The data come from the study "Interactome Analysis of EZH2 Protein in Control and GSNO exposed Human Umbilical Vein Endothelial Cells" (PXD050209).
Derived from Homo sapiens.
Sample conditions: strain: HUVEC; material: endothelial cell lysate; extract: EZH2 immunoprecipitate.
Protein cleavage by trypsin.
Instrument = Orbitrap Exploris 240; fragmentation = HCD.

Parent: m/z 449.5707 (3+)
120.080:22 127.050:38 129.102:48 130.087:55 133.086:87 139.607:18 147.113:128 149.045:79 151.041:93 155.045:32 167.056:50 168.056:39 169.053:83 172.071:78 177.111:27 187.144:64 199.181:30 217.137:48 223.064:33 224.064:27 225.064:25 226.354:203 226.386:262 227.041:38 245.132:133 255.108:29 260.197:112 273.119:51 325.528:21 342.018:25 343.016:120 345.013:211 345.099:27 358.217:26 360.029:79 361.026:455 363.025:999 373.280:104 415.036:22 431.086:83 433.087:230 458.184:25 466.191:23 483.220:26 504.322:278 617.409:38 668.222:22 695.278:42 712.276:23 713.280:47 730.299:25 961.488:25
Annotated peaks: 129.102 [y1-H2O], 130.087 [y1-NH3], 147.113 [y1], 155.045 [b2-NH3], 172.071 [b2], 187.144 [y3++], 255.108 [b3-H2O], 260.197 [y2], 273.119 [b3], 358.217 [internal IML], 373.280 [y3], 483.220 [b5-H2O], 504.322 [y4], 617.409 [y5], 713.280 [b7-NH3], 730.299 [b7]
Peptide call: GNTLDNDIMLIK - 0.99
Modifications: none
Molecular formula: C57H99N15O20S
Calculated monoisotopic mass: 1345.6912 Da
Precursor error: -0.7 ppm
Cleavages seen: 7 of 11
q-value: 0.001
Stretches of unproven order: G1-N2, L4-D7